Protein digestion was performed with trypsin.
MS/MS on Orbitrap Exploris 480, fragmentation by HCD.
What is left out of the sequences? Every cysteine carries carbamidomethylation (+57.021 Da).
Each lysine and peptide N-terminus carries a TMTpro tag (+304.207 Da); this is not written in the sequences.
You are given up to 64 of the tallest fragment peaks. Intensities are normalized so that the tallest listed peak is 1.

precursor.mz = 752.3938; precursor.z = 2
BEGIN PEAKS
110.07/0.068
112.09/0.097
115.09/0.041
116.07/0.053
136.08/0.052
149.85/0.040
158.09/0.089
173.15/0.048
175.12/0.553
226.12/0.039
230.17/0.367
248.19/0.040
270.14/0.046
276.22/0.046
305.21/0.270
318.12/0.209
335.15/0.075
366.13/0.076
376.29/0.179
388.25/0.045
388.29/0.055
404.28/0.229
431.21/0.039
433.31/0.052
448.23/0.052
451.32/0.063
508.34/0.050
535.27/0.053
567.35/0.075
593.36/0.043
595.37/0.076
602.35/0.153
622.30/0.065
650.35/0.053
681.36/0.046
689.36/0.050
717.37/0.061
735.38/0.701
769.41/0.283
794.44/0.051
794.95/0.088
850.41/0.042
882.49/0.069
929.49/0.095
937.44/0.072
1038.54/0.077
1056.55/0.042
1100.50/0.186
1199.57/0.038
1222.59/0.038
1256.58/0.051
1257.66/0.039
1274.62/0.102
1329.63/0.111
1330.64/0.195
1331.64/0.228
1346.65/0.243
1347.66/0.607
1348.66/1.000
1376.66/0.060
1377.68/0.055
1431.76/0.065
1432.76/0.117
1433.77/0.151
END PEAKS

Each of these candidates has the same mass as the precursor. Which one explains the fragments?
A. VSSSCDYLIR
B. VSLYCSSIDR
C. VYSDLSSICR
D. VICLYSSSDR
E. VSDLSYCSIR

Candidate C: VYSDLSSICR.

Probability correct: 99%
Assignments: imm(R-NH3) 112.09; imm(Y) 136.08; y1-NH3+ 158.09; y1+ 175.12; intact tag 305.21; y2-NH3+ 318.12; y2+ 335.15; int(YSD) 366.13; a1+ 376.29; b1+ 404.28; y3-NH3+ 431.21; y3+ 448.23; y4+ 535.27; b2+ 567.35; y5+ 622.30; y6-H2O+ 717.37; y6+ 735.38; b4+ 769.41; y7+ 850.41; b5+ 882.49; y8+ 937.44; b7-H2O+ 1038.54; b7+ 1056.55; y9+ 1100.50